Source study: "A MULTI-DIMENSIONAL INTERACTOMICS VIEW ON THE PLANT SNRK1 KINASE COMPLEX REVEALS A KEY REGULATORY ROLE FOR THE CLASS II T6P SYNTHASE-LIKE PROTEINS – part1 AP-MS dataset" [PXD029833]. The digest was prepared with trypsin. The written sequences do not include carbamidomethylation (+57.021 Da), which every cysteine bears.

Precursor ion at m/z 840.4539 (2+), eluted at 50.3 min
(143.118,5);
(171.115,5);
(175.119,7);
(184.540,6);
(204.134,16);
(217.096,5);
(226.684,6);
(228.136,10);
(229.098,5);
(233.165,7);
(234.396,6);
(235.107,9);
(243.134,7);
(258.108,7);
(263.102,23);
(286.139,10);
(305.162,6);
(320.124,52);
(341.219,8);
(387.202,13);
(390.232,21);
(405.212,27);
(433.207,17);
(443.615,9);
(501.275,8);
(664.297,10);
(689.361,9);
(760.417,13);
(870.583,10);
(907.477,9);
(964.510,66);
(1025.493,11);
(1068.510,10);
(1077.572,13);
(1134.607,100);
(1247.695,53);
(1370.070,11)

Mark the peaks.
204.134 -> y2 +GK; 390.232 -> y4 +SV; 760.417 -> y7 +QEI; 907.477 -> y8 +F; 964.510 -> y9 +G; 1134.607 -> y11 +GL; 1247.695 -> y12 +L; 263.102 -> b2 +FD; 320.124 -> b3 +G; 433.207 -> b4 +I; 235.107 -> a2; 405.212 -> a4; 228.136 -> internal GLG; 243.134 -> internal EI; 258.108 -> internal QE; 286.139 -> internal DGI; 341.219 -> internal GILG

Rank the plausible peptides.
FDGILGLGFQEISVGK 99%